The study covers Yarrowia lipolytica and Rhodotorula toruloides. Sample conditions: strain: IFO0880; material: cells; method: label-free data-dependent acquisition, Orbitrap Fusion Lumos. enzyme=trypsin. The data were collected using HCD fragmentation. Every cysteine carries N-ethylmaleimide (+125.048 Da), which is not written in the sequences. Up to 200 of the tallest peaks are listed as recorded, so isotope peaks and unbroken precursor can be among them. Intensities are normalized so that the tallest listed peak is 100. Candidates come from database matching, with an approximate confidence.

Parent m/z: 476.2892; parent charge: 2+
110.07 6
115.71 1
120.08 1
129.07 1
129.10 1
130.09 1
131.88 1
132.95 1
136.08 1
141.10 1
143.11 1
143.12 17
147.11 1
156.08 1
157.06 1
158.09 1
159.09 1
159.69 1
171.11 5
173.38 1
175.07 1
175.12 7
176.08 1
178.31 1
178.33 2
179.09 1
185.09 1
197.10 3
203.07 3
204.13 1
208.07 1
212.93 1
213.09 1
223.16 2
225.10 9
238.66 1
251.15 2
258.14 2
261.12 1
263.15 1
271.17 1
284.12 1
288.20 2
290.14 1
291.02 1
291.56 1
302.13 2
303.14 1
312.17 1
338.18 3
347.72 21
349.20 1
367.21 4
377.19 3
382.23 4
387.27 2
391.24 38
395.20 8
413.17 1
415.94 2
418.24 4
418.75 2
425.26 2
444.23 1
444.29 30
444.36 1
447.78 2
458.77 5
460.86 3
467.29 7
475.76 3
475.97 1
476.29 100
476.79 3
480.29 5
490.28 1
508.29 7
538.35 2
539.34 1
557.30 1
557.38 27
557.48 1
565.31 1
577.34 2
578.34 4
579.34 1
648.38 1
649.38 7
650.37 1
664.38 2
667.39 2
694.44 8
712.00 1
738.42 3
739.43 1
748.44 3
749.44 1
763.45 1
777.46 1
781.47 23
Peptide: GISHIGVLR (0.99)
Elemental formula: C42H74N14O11
Error: -2.4 ppm
Explained intensity: 79%
Bond coverage: 8 of 8
Observed mass: 950.564 Da
Order taken from the database: none
Labelled peaks: immonium H at 110.07, a2+ at 143.12, y1-NH3+ at 158.09, b2+ at 171.11, y1+ at 175.12, int SH-CO at 197.10, int HI-CO at 223.16, int SH at 225.10, int HI at 251.15, b3+ at 258.14, y2-NH3+ at 271.17, y2+ at 288.20, int ISH at 338.18, y6++ at 347.72, a4+ at 367.21, b4-H2O+ at 377.19, y7-H2O++ at 382.23, y3+ at 387.27, y7++ at 391.24, b4+ at 395.20, y4+ at 444.29, y8++ at 447.78, precursor-H2O++ at 467.29, precursor++ at 476.29, precursor++ isotope at 476.79, a5+ at 480.29, b5-H2O+ at 490.28, b5+ at 508.29, y5+ at 557.38, b6+ at 565.31, b7+ at 664.38, y6+ at 694.44, b8+ at 777.46, y7+ at 781.47
Probable co-eluting peptide: DPAELLHR [z=2] - b2+ at 213.09, b3+ at 284.12, b4+ at 413.17, y3+ at 425.26, y4+ at 538.35, y5+ at 667.39, y6+ at 738.42